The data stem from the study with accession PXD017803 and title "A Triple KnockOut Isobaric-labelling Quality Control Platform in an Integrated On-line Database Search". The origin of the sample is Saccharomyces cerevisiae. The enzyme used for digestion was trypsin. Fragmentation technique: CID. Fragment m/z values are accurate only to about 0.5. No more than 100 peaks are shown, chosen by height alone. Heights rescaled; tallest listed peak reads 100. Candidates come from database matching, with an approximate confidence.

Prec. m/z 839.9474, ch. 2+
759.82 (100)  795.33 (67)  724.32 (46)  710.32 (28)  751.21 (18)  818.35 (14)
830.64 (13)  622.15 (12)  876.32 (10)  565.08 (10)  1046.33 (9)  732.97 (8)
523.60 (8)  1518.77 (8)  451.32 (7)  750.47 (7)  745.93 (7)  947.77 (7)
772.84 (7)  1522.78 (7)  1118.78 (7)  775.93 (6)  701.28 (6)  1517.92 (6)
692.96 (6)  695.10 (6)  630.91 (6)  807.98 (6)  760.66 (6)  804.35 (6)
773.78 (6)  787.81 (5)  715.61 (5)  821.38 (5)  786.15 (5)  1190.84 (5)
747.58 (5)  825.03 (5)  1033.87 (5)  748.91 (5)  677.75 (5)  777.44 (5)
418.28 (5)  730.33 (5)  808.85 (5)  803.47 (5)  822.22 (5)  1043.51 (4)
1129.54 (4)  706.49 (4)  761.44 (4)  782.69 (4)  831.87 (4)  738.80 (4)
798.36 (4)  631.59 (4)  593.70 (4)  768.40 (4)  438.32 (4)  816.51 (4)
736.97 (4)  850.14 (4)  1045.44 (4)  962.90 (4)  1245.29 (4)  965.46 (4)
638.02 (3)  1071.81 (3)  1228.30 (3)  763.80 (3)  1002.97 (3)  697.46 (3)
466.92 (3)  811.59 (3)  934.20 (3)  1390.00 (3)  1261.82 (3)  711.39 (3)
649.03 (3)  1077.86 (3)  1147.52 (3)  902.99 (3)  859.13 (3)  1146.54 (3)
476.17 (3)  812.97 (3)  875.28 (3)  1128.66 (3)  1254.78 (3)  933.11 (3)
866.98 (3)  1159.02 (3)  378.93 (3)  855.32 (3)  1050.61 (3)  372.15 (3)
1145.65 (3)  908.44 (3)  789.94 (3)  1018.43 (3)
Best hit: [+304.2054]-YGITHGLTNWAAA (confident, 98%)
Modifications: an iTRAQ 8-plex tag on the N-terminus
Calculated monoisotopic mass: 1677.8782 Da
Error: +1.2 ppm
Species: Saccharomyces cerevisiae
Termini: one end was not made by the enzyme
Order taken from the database: Y1-H5, G6-L7, N9-W10
Peaks accounted for:
ion	m/z
b5	876.32
b7	1046.33
b8	1147.52
b10^2	724.32
b11	1518.77
b11^2	759.82
b12^2	795.33
b8-H2O	1129.54
b8-H2O^2	565.08
b9-H2O^2	622.15
b11-NH3^2 or b11-H2O^2	751.21
parent-H2O^2	830.64